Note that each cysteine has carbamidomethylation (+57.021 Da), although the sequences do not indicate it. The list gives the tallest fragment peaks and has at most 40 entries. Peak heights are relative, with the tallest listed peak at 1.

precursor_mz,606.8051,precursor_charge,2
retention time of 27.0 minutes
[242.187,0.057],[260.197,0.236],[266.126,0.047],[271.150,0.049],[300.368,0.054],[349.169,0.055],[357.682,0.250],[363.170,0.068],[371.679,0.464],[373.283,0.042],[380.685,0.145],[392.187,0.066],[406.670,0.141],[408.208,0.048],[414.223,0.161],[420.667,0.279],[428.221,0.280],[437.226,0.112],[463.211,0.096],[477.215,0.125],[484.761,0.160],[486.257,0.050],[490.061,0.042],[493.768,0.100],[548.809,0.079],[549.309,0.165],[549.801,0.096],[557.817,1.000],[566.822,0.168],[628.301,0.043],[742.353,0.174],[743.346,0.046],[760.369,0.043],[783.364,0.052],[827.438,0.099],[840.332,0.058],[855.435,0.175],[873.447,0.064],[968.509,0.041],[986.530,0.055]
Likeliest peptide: RNHS[+79.9663]QHILK
Conf.: high, 99%
Also possible: none found
Modified residues: phosphorylation on S4; Chemical formula: C48H82N19O16P; Calculated monoisotopic mass: 1211.5925 Da; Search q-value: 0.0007; From protein: Rho GTPase-activating protein 15 (ARHGAP15, Q53QZ3); Protein positions: 61-69; Species: Homo sapiens; Precursor neutral mass: 1211.596 Da
Matched peaks:
  557.817 prec-H3PO4++
  371.679 b6-H3PO4++
  428.221 b7-H3PO4++
  420.667 b6++
  260.197 y2
  855.435 b7-H3PO4
  742.353 b6-H3PO4
  484.761 b8-H3PO4++
  477.215 b7++
  463.211 y7-NH3++
  840.332 b6
  242.187 y2-H2O
  271.150 b2
  408.208 b3
  266.126 internal QH
  373.283 y3
  968.509 b8-H3PO4

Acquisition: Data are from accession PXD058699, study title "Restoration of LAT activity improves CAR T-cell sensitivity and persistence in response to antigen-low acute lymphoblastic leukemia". Species sampled: Homo sapiens. Conditions of this sample: strain: Jurkat (CD22BBz CAR clone) co-incubated with NALM6; material: cells; time: 15 min co-incubation; extract: phosphopeptides (TiO2 and Fe-NTA enrichment); fraction: high pH fraction 11. The proteins underwent trypsin digestion. Fragmentation was carried out by HCD, with Q Exactive HF-X as the instrument.